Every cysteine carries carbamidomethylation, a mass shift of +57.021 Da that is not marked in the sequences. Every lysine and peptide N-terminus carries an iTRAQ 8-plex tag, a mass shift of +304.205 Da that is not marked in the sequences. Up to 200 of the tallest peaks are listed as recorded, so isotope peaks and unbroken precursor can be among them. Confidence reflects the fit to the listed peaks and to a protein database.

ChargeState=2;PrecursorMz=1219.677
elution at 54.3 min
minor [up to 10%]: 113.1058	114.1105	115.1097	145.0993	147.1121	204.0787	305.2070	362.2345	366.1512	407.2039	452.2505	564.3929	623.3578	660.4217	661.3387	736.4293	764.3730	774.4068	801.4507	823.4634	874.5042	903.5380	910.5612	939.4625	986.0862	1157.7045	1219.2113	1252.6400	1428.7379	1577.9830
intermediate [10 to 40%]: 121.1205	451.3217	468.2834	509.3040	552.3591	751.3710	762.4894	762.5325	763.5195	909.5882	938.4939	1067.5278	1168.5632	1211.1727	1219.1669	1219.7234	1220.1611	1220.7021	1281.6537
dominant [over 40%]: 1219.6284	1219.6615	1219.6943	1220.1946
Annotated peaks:
| m/z | ion |
|---|---|
| 451.3217 | y1 |
| 552.3591 | y2 |
| 762.4894 | y4 |
| 909.5882 | y5 |
| 1157.7045 | y7 |
| 362.2345 | b1 |
| 509.3040 | b2 |
| 736.4293 | b4 |
| 823.4634 | b5 |
| 938.4939 | b6 |
| 1067.5278 | b7 |
| 1168.5632 | b8 |
| 1281.6537 | b9 |
| 1428.7379 | b10 |
| 1211.1727 | p-NH3^2 |
| 113.1058 | reporter |
| 114.1105 | reporter |
| 115.1097 | reporter |
| 121.1205 | reporter |
Best candidate: GFLNSDETLFTFPLTK (prob. 0.99)
Modifications: only the fixed ones
Elemental formula: C100[13C]14H176N24[15N]2O32
Backbone bonds with an ion: 13 of 15
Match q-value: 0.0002
Measured neutral mass: 2437.339 Da
Order not shown by the fragments: L3-N4, P13-L14

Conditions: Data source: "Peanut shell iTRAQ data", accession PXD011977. The analysed material came from Arachis hypogaea. Sample conditions: run type: fraction series; material: shell; extract: high-pH reversed-phase peptide fraction; itraq channels: mixed treatment conditions. The proteins were cleaved with trypsin. The instrument used was TripleTOF 5600.